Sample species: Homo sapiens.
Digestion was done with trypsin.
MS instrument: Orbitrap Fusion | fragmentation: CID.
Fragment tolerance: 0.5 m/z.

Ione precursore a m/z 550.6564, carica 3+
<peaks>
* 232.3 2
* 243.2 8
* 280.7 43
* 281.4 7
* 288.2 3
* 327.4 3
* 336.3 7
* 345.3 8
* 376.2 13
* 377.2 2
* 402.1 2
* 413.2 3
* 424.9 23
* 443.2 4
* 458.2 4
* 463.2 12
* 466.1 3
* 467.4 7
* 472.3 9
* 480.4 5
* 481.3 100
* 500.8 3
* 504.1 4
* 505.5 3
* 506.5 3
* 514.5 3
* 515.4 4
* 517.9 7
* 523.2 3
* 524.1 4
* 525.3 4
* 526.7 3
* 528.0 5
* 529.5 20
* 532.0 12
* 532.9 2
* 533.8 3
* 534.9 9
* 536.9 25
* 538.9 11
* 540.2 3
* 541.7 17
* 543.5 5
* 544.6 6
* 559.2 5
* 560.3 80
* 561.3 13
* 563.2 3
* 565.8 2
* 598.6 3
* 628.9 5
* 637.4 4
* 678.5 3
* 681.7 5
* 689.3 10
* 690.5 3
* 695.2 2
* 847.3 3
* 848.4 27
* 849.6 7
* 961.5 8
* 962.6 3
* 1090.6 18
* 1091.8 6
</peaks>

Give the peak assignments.
376.2 (y1) | 463.2 (y2) | 560.3 (y3) | 280.7 (y3^2) | 689.3 (y4) | 848.4 (b5) | 424.9 (b5^2) | 961.5 (b6) | 481.3 (b6^2) | 1090.6 (b7) | 472.3 (b6-H2O^2) | 536.9 (b7-H2O^2) | 377.2 (y1+i) | 561.3 (y3+i) | 690.5 (y4+i) | 849.6 (b5+i) | 962.6 (b6+i) | 1091.8 (b7+i)

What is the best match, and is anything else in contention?
[+229.1629]-GYLDK[+42.0106]LEPSK[+229.1629]
Certainty: 99%
Lower-ranked matches: none found

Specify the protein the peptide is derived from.
ATP synthase F(1) complex subunit alpha, mitochondrial (ATP5F1A, P25705), residues 494 to 503.

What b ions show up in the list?
b5, b6 and b7.